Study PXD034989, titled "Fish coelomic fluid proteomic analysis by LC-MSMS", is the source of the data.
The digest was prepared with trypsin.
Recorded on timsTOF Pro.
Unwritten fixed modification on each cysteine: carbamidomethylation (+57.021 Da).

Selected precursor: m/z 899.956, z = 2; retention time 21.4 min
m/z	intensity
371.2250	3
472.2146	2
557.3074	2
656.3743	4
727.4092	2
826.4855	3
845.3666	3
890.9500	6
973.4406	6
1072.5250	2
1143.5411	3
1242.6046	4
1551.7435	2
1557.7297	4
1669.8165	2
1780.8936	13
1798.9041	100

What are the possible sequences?
1) LKEWVAVQSNSGDHTK	99%

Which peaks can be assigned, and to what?
- 845.3666: y8
- 973.4406: y9 +Q
- 1143.5411: y11 +AV
- 1242.6046: y12 +V
- 1557.7297: y14 +EW
- 371.2250: b3 +LKE
- 557.3074: b4 +W
- 656.3743: b5 +V
- 727.4092: b6 +A
- 826.4855: b7 +V
- 1551.7435: b14
- 890.9500: p-H2O(2+)
- 1798.9041: p

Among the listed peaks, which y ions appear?
y8, y9, y11, y12 and y14.

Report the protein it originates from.
Beta-Ala-His dipeptidase (CNDP1, B5X118, Salmo salar), residues 20 to 35 (not unique: other genes encoding it, 2).

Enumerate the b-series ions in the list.
b3, b4, b5, b6, b7 and b14.

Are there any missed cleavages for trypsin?
Missed cleavage count: 1; located after K2.